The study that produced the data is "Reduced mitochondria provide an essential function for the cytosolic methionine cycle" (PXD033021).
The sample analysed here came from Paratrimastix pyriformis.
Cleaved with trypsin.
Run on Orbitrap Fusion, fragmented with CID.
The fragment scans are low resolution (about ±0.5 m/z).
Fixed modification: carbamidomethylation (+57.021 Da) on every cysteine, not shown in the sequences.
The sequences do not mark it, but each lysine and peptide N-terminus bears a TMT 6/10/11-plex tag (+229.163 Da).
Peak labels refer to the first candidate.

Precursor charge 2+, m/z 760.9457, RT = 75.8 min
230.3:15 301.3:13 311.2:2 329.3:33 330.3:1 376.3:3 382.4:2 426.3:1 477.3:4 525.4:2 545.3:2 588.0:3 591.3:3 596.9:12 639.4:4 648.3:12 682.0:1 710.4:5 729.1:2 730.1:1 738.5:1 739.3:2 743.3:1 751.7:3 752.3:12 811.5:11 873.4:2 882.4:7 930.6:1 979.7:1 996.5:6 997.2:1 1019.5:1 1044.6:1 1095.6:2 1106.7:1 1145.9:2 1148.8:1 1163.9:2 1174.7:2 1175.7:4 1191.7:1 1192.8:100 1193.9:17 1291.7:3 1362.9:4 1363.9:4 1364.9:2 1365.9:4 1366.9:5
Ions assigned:
y(1) +K 376.3
y(2) +T 477.3
y(3) +N 591.3
y(4) +G 648.3
y(5) +Y 811.5
y(6) +A 882.4
y(7) +N 996.5
y(8) +V 1095.6
y(9) +P 1192.8
y(9)^2+ 596.9
b(1) +V 329.3
b(2) +P 426.3
b(3) +V 525.4
b(4) +N 639.4
b(5) +A 710.4
b(6) +Y 873.4
b(7) +G 930.6
y(9)-NH3 1175.7
y(9)-H2O^2+ 588.0
a(1) 301.3
y(9) isotope 1193.9
Putative peptide: VPVNAYGNTK
ID confidence: 0.99
Close rivals: none
Modified residues: only the fixed ones
Formula: C63[13C]8H115N15[15N]2O19
Share of listed intensity explained: 75%
Protein: UDP-glucose 4-epimerase (PAPYR_701, A0ABQ8UY48)
Protein positions: 711-720
Precursor neutral mass: 1519.877 Da
Stretches of unproven order: none